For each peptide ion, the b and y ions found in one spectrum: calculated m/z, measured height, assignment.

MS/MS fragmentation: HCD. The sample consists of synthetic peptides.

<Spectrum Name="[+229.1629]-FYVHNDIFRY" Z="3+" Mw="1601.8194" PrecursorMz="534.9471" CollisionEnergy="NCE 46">
<mz>182.081 338.182 377.239 388.718 445.740 482.735 485.251 503.253 540.302 598.335 639.370 713.362 827.405 964.464</mz>
<int>2 5 95 2 2 1 8 5 100 18 33 7 12 4</int>
<label>"y1" "y2" "b1" "b4^2" "b5^2" "y7^2" "y3" "b6^2" "b2" "y4" "b3" "y5" "y6" "y7"</label>
</Spectrum>

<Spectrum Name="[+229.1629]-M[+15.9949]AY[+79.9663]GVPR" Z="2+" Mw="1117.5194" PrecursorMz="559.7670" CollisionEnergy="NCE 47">
<mz>175.119 272.172 371.240 377.206 428.262 448.243 671.291 691.272 742.328 748.294</mz>
<int>57 100 7 5 12 4 7 2 24 4</int>
<label>"y1" "y2" "y3" "b1" "y4" "b2" "y5" "b3" "y6" "b4"</label>
</Spectrum>

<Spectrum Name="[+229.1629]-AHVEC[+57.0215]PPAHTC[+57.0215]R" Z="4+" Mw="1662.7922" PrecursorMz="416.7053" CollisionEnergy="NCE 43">
<mz>175.119 219.637 269.171 287.132 301.207 322.650 333.692 335.150 371.177 413.708 419.703 436.197 438.266 462.234 537.335 573.256 644.293 666.377 682.303 741.346 826.408 838.399</mz>
<int>18 18 10 11 71 3 20 9 9 17 8 26 100 2 11 16 13 12 2 25 2 7</int>
<label>"y1" "b2^2" "b3^2" "y4^2" "b1" "y5^2" "b4^2" "y2" "y6^2" "b5^2" "y7^2" "y3" "b2" "b6^2" "b3" "y4" "y5" "b4" "y11^2" "y6" "b5" "y7"</label>
</Spectrum>

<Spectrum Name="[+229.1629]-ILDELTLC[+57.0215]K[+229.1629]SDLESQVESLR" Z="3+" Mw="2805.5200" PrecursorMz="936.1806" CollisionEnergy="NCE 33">
<mz>175.119 288.203 343.254 375.235 456.338 504.278 571.365 603.346 700.408 772.960 810.444 813.492 816.476 818.437 873.989 890.459 914.540 947.001 947.479 995.053 997.525 1027.624 1038.569 1054.067 1060.563 1102.598 1118.588 1152.132 1175.590 1176.102 1216.653 1232.644 1260.169 1262.622 1316.711</mz>
<int>27 4 45 29 18 6 61 5 15 29 13 15 16 24 100 25 13 12 21 30 14 6 6 18 47 11 47 7 9 14 20 31 6 10 12</int>
<label>"y1" "y2" "b1" "y3" "b2" "y4" "b3" "y5" "b4" "b9^2" "y12^2" "b5" "b10^2" "y7" "b11^2" "y13^2" "b6" "y14^2" "y8" "b13^2" "y15^2" "b7" "b14^2" "y16^2" "y9" "b15^2" "y17^2" "b16^2" "y10" "y18^2" "b17^2" "y19^2" "b18^2" "y11" "b19^2"</label>
</Spectrum>

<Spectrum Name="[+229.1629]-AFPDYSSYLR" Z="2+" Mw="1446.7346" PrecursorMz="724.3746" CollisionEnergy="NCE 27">
<mz>175.119 288.203 301.207 448.276 451.266 574.275 625.330 660.355 788.394 823.419 910.451 997.483 1000.473 1147.542 1160.546 1273.630</mz>
<int>38 3 51 65 3 3 4 100 94 6 4 10 42 19 10 9</int>
<label>"y1" "y2" "b1" "b2" "y3" "y9^2" "y5" "b4" "y6" "b5" "b6" "b7" "y8" "y9" "b8" "b9"</label>
</Spectrum>

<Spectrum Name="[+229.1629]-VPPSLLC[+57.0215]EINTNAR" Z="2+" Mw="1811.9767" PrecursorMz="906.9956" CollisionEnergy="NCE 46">
<mz>175.119 246.156 329.239 360.199 426.291 461.247 575.290 610.376 688.374 723.460 817.416 836.544 977.447 1090.531 1203.615 1290.647 1387.700 1484.753</mz>
<int>76 28 100 18 4 23 26 13 42 16 20 5 34 20 7 14 9 10</int>
<label>"y1" "y2" "b1" "y3" "b2" "y4" "y5" "b4" "y6" "b5" "y7" "b6" "y8" "y9" "y10" "y11" "y12" "y13"</label>
</Spectrum>

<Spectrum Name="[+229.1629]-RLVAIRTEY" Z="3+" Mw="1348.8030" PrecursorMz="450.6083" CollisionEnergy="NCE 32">
<mz>182.081 193.639 250.181 299.716 335.234 386.271 391.776 568.273 669.461 681.357 752.394 782.545 851.462 964.546</mz>
<int>40 38 8 5 14 4 21 19 7 48 100 4 27 21</int>
<label>"y1" "b1^2" "b2^2" "b3^2" "b4^2" "b1" "b5^2" "y4" "b4" "y5" "y6" "b5" "y7" "y8"</label>
</Spectrum>

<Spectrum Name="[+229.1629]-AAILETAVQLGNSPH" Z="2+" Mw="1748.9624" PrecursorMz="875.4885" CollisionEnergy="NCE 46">
<mz>156.077 253.130 301.207 340.162 372.244 485.328 511.226 598.413 727.455 828.503 899.540 998.608</mz>
<int>100 34 40 3 78 72 2 43 40 24 15 5</int>
<label>"y1" "y2" "b1" "y3" "b2" "b3" "y5" "b4" "b5" "b6" "b7" "b8"</label>
</Spectrum>

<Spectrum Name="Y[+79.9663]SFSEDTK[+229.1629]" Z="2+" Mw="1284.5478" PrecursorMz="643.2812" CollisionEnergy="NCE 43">
<mz>331.069 376.276 477.323 592.350 721.393 808.425 955.493</mz>
<int>20 67 100 61 37 65 5</int>
<label>"b2" "y1" "y2" "y3" "y4" "y5" "y6"</label>
</Spectrum>

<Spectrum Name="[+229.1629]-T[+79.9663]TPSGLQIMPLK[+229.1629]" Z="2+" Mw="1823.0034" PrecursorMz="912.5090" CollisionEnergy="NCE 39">
<mz>376.276 411.184 489.360 512.232 586.413 717.453 753.338 830.537 866.422 958.596 994.481 1071.680 1128.701 1215.733 1312.786 1413.834</mz>
<int>57 19 6 4 100 32 2 8 2 4 3 1 2 1 6 2</int>
<label>"y1" "b1" "y2" "b2" "y3" "y4" "b5" "y5" "b6" "y6" "b7" "y7" "y8" "y9" "y10" "y11"</label>
</Spectrum>

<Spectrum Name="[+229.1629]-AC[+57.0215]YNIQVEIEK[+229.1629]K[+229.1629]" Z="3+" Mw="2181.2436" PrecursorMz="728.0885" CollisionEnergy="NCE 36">
<mz>301.207 367.270 376.276 431.792 461.238 488.334 552.855 602.389 624.301 666.419 722.961 733.534 738.344 779.982 851.428 861.514 862.576 903.995 941.529 975.660 979.487 1078.555 1104.703 1203.771 1207.598 1320.682 1331.830 1444.914 1449.724</mz>
<int>27 29 46 13 44 38 19 25 25 21 11 21 100 17 54 15 35 14 23 29 52 21 50 33 33 8 22 6 12</int>
<label>"b1" "y2^2" "y1" "y3^2" "b2" "y4^2" "y5^2" "y6^2" "b3" "y7^2" "y8^2" "y2" "b4" "y9^2" "b5" "y10^2" "y3" "b11^2" "y11^2" "y4" "b6" "b7" "y5" "y6" "b8" "b9" "y7" "y8" "b10"</label>
</Spectrum>

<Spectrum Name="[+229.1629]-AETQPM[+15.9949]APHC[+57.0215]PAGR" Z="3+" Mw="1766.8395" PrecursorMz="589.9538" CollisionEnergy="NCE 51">
<mz>175.119 200.619 232.140 301.207 303.178 349.164 397.690 400.230 430.250 531.298 560.261 659.356 697.320 734.327 756.409 794.373 865.410</mz>
<int>25 1 7 46 5 8 3 69 100 66 46 86 19 2 5 25 8</int>
<label>"y1" "y4^2" "y2" "b1" "y3" "y6^2" "y7^2" "y4" "b2" "b3" "y5" "b4" "y6" "y13^2" "b5" "y7" "y8"</label>
</Spectrum>

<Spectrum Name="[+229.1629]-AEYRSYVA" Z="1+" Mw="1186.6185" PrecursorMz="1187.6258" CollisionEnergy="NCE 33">
<mz>301.207 430.250 593.313 595.320 749.414 758.383 836.446 999.510 1098.578</mz>
<int>14 34 18 6 37 100 9 10 30</int>
<label>"b1" "b2" "b3" "y5" "b4" "y6" "b5" "b6" "b7"</label>
</Spectrum>

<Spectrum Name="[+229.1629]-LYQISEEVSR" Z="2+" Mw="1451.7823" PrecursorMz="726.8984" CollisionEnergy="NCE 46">
<mz>175.119 262.151 343.254 361.219 490.262 506.318 634.376 706.337 747.460 819.421 834.492 963.535 1110.543</mz>
<int>97 19 76 39 35 72 100 19 26 10 22 10 13</int>
<label>"y1" "y2" "b1" "y3" "y4" "b2" "b3" "y6" "b4" "y7" "b5" "b6" "y9"</label>
</Spectrum>